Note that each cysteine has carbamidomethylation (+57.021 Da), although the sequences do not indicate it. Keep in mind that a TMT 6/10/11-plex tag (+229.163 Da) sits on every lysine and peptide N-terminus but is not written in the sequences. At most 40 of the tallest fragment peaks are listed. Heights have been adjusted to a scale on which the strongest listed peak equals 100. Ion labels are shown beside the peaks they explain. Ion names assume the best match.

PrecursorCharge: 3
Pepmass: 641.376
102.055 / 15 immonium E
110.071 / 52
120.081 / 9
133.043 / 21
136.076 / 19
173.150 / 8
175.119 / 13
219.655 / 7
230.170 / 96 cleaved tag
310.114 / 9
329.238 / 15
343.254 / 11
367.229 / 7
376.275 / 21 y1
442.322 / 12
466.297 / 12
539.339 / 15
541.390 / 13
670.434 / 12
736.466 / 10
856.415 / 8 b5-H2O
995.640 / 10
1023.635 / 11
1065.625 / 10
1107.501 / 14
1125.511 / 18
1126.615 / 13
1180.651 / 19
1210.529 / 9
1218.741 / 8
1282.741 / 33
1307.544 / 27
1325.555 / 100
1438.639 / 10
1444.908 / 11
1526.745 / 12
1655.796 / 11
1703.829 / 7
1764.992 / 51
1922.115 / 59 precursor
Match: SQNWEMAIKK [60%]; HVTDDQKTYK [10%]; anything else [30%]
Another sequence also explains some of the peaks.
Neutral mass: 1921.106 Da

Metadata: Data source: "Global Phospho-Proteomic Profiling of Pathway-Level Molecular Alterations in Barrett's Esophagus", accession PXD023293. organism=Homo sapiens. Conditions of this sample: material: esophageal biopsy; multiplexed: Barrett's esophagus, paired adjacent normal and non-Barrett's control biopsies. Protein digestion was performed with trypsin. The mass spectrometer was Q Exactive HF-X. Peaks come from MaxQuant's processed lists, in which most multiply charged fragments are given as 1+.